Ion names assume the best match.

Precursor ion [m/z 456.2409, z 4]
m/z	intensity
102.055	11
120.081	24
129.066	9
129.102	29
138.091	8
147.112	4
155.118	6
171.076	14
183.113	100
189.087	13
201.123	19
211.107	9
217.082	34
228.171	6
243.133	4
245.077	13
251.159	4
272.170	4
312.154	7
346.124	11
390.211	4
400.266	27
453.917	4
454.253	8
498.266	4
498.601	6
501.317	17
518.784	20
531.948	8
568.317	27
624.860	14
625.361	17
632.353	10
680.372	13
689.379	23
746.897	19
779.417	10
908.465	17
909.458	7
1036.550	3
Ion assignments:
147.112 → y1
400.266 → y3
501.317 → y4
251.159 → y4 2+
632.353 → y5
779.417 → y6
390.211 → y6 2+
908.465 → y7
1036.550 → y8
518.784 → y8 2+
568.317 → y9 2+
624.860 → y10 2+
689.379 → y11 2+
746.897 → y12 2+
498.266 → y12 3+
531.948 → y13 3+
129.102 → y1-H2O
680.372 → y11-H2O 2+
211.107 → b2-H2O
312.154 → b3-H2O
102.055 → a1
201.123 → a2
189.087 → internal-TD-CO
217.082 → internal-TD
228.171 → internal-VK
243.133 → internal-EI
245.077 → internal-DE
346.124 → internal-TDE
120.081 → imm F
498.601 → y12 3+ iso1
625.361 → y10 2+ iso1
Best match: EVTDEIVKEFMTPRK
Match confidence: 0.99
Modified residues: none
Molecular formula: C80H132N20O26S
Calculated monoisotopic mass: 1820.9342 Da
Explained intensity: 73%
Taxon: Homo sapiens
Order not shown by the fragments: E1-V2, P13-R14

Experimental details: The sample originates from Homo sapiens. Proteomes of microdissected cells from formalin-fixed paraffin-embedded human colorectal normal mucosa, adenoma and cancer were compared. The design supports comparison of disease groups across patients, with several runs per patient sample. Protease for the digest: trypsin. Dissociation method: HCD.